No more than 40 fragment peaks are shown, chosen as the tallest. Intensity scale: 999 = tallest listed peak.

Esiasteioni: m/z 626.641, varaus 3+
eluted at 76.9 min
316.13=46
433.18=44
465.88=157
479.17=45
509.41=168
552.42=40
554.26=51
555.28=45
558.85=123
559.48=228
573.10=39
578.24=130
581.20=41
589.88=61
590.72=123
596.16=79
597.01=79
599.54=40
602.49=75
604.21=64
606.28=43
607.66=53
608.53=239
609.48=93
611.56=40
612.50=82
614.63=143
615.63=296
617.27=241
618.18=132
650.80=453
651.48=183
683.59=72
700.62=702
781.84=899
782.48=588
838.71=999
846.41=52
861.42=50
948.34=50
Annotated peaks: {"y9++": 509.41, "y11++": 615.63, "y12++": 650.80, "y13++": 700.62, "y14++": 781.84, "y15++": 838.71, "b3": 316.13, "b4": 479.17, "b5": 578.24, "b8": 861.42, "b9": 948.34, "y8++ or b9-H2O++": 465.88, "y10++ or b11-H2O++": 558.85}
Likeliest peptide: SDIYVAIVSDAHNVC[Carbamidomethyl]SK (99%)
Mods: carbamidomethylation on C15 | Calculated mass: 1876.8989 Da | Share of listed intensity explained: 58% | Backbone bonds with an ion: 7 of 16 | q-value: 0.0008 | Organism: Saccharomyces cerevisiae | Residues the ladder does not order: S1-D2, I7-V8, D10-K17

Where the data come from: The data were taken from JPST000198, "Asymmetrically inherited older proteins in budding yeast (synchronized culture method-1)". Sample species: Saccharomyces cerevisiae. Sample details: material: daughter cells; treatment: alpha-factor synchronization; time: one cell cycle after G1 release; fraction: fraction 8. Proteolysis was carried out with trypsin. MS used: LTQ Orbitrap. Fragments were measured at unit resolution, so match them within 0.5 m/z.